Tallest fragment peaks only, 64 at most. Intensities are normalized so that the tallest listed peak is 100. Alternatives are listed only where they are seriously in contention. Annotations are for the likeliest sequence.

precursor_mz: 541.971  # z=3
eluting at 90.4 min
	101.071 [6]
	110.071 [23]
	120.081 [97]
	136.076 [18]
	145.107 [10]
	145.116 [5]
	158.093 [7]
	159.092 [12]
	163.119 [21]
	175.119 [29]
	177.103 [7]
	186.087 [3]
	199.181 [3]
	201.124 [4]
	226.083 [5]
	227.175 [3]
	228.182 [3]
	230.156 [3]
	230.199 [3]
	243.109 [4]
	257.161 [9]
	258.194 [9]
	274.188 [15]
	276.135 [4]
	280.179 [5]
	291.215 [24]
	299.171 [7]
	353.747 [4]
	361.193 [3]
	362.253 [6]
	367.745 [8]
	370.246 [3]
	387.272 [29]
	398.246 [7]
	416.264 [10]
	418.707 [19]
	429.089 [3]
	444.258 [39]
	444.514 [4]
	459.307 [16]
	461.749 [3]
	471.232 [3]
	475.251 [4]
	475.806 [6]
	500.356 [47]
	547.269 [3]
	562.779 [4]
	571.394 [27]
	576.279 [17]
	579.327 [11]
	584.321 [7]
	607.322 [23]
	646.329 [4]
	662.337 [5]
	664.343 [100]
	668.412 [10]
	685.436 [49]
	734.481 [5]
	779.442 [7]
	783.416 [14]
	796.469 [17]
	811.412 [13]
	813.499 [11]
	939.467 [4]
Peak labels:
- Q immonium, 101.071
- F immonium, 120.081
- Y immonium, 136.076
- y1-NH3, 158.093
- y1, 175.119
- int(NA), 186.087
- int(LI-CO), 199.181
- int(LI), 227.175
- a1, 230.199
- int(QN), 243.109
- y2-NH3, 257.161
- b1, 258.194
- y2, 274.188
- int(FQ), 276.135
- int(NAL), 299.171
- y3-NH3, 370.246
- y3, 387.272
- a3, 416.264
- b3, 444.258
- y4, 500.356
- y5, 571.394
- a4, 579.327
- b4, 607.322
- b5-H2O, 646.329
- b5, 664.343
- y6-NH3, 668.412
- y6, 685.436
- a6, 783.416
- y7-NH3, 796.469
- b6, 811.412
- y7, 813.499
- b7, 939.467
Hits:
#1 [iTRAQ4plex]-LGEYGFQNALIVR	99%
Modifications: an iTRAQ 4-plex tag on the N-terminus | Chemical formula: C72[13C]3H118N19[15N]O20 | Explained intensity: 71% | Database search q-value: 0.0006 | Organism: Bos taurus | Observed mass: 1622.891 Da | Residues the ladder does not order: G2-E3

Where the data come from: Organism of origin: Homo sapiens. Quantitative proteomics comparing a metastatic clone of the colorectal cancer cell line HCT116 with its non-metastatic parent clone. Samples were iTRAQ 4-plex labelled (metastatic: 116/117. Peptides were produced with trypsin as the protease. MS instrument: LTQ Orbitrap Velos.